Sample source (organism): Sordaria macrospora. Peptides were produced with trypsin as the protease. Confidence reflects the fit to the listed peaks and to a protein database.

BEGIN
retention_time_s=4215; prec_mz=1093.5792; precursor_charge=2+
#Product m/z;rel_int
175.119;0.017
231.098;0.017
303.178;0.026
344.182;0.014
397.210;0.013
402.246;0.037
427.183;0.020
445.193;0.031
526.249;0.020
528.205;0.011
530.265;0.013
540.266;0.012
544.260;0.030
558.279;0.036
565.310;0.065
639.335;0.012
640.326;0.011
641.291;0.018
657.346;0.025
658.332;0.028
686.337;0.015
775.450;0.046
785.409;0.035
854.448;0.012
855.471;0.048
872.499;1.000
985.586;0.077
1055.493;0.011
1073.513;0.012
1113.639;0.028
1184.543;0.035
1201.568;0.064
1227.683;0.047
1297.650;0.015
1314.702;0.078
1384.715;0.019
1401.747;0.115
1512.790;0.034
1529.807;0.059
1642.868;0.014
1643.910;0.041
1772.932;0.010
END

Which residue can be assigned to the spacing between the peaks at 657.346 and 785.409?
The spacing comes out at 128.063. That corresponds to glutamine (Q), residue mass 128.059.

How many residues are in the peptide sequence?
Residues: 19.

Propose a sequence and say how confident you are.
VDVTELQSSNQIPPLYVQR (99%)

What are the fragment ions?
175.119 is y1, 303.178 is y2, 402.246 is y3, 565.310 is y4, 775.450 is y6, 872.499 is y7, 985.586 is y8, 1113.639 is y9, 1227.683 is y10, 1314.702 is y11, 1401.747 is y12, 1529.807 is y13, 544.260 is b5, 657.346 is b6, 785.409 is b7, 1073.513 is b10, 1201.568 is b11, 855.471 is y7-17, 1384.715 is y12-17, 1512.790 is y13-17, 397.210 is b4-18, 526.249 is b5-18, 639.335 is b6-18, 1055.493 is b10-18, 1184.543 is b11-17, 231.098 is TE internal, 344.182 is TEL internal, 445.193 is DVTE internal

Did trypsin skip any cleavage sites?
No.